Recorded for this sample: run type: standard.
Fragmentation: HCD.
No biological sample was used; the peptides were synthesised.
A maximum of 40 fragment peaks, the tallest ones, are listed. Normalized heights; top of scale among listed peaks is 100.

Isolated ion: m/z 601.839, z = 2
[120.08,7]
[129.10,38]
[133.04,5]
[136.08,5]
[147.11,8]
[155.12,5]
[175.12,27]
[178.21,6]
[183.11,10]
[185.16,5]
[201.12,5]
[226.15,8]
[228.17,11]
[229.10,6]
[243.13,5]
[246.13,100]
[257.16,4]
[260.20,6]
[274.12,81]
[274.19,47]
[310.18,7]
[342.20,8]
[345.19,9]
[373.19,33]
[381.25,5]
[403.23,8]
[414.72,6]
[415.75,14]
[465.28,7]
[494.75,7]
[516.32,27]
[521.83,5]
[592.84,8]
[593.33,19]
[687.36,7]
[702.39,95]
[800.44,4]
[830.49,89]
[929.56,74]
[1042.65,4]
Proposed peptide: C(cam)LVKWLEVR, 0.99
Modifications: carbamidomethylation on C1
Elemental formula: C55H91N15O13S
Cleavages seen: 8 of 8
Measured neutral mass: 1201.663 Da
Interpreted peaks:
246.13	a2
702.39	y5
830.49	y6
274.12	b2
929.56	y7
274.19	y2
373.19	b3
175.12	y1
516.32	y4
593.33	p-17^2+
415.75	y6^2+
228.17	int(VK)
345.19	a3
403.23	y3
592.84	p-18^2+
342.20	int(LEV)
465.28	y7^2+
687.36	b5
521.83	y8^2+
243.13	int(LE)
133.04	a1
1042.65	y8
800.44	b6
257.16	y2-17